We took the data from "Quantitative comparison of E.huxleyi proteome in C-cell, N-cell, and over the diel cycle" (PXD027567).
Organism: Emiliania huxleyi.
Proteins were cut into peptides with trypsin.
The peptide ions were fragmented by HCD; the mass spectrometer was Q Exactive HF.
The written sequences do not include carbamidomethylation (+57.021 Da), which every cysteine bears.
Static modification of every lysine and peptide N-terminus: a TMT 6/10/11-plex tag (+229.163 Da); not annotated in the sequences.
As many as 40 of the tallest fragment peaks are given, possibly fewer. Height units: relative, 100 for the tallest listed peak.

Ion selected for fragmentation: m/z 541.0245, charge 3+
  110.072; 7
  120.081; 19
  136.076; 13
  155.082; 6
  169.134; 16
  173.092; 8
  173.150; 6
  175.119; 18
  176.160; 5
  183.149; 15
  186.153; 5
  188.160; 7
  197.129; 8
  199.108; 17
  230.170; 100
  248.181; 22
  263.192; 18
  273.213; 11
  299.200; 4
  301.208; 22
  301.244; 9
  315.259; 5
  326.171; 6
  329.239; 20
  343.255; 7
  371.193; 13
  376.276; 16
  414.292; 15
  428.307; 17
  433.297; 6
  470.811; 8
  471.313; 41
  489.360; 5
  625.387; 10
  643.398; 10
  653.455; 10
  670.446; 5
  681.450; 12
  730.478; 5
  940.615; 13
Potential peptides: {"AIGPIPLPTKR": "99%"}
Bond coverage: 6 of 10
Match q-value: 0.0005
From protein: Small ribosomal subunit protein uS10c (rps10, Q4G341)
Organism: Emiliania huxleyi
Observed mass: 1620.052 Da
Peak assignments: {"cleaved tag": 230.170, "b3": 471.313, "b1": 301.208, "y1": 175.119, "b2": 414.292, "y6": 940.615, "b5": 681.450, "a1": 273.213, "a5": 653.455, "y6(2+)": 470.811, "y4": 730.478}